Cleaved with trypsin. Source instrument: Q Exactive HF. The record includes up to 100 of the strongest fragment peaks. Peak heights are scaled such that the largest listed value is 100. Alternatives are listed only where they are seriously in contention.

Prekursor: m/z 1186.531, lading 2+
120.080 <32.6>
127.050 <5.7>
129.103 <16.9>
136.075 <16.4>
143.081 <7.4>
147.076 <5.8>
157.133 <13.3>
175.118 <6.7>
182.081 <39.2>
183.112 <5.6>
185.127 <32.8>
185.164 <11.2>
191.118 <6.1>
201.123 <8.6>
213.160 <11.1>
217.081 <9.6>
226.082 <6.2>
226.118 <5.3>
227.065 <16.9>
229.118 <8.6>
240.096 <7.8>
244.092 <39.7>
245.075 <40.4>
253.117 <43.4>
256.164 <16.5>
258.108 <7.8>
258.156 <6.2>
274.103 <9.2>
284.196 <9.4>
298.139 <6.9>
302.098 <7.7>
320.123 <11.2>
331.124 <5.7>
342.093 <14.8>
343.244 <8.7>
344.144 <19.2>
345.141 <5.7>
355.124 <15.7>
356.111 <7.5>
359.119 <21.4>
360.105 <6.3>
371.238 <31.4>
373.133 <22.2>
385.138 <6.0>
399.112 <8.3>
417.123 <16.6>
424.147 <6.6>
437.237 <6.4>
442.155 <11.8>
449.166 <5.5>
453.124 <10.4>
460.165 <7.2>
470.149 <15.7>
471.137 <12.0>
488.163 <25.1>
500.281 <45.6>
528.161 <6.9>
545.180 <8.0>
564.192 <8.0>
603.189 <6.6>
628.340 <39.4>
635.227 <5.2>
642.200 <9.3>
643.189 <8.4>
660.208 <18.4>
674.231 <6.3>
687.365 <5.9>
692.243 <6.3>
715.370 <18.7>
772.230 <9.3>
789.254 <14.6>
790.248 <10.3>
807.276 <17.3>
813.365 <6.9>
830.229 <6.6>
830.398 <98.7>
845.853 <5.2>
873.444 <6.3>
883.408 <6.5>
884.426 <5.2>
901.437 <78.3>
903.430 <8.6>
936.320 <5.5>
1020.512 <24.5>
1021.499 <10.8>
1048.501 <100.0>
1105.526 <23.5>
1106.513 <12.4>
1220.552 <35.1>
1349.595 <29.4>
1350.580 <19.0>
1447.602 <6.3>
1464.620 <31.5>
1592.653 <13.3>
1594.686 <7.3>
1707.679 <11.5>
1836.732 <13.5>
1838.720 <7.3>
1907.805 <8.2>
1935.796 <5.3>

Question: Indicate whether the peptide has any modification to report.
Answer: None.

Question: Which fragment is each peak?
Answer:
182.08: y1
253.12: y2
437.24: y4
258.16: b2
371.24: b3
500.28: b4
628.34: b5
715.37: b6
830.40: b7
901.44: b8
1048.50: b9
1105.53: b10
1220.55: b11
1349.60: b12
1464.62: b13
1836.73: b16
1935.80: b17
813.37: b7-17
1447.60: b13-17
845.85: b15-17(2+)
343.24: a3
873.44: a8
1020.51: a9
143.08: int. AA
157.13: int. LA-28
185.13: int. LA
185.16: int. VL-28
201.12: int. EV-28
213.16: int. VL
217.08: int. DE-28
227.07: int. DE-18
229.12: int. EV
240.10: int. EQ-18
244.09: int. DQ
245.08: int. DE
256.16: int. LAA
258.11: int. EQ
274.10: int. SDA
284.20: int. VLA
302.10: int. GDE
320.12: int. FGD
331.12: int. QSD
342.09: int. DED-18
344.14: int. DEV
345.14: int. EQS
355.12: int. EDQ-18
359.12: int. DQD
360.11: int. DED
373.13: int. EDQ
417.12: int. GDED
449.17: int. FGDE
460.17: int. EQSD
488.16: int. DEDQ
120.08: F immonium
136.08: Y immonium

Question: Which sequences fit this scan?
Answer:
1) RTIEQSDAFGDEDQDEVLAAY | 99%

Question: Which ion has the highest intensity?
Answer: m/z 1048.501 is due to b9, that is, the first 9 residues (RTIEQSDAF), charge 1+.

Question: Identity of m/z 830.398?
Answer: Peak m/z 830.398 -> b7: the first 7 residues (RTIEQSD), charge 1+.

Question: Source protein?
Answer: Hydrophobic surface binding protein A-domain-containing protein (ALT_0314, A0AAN6BRX2, Aspergillus lentulus), residues 75 to 95 (shared; other genes: 2).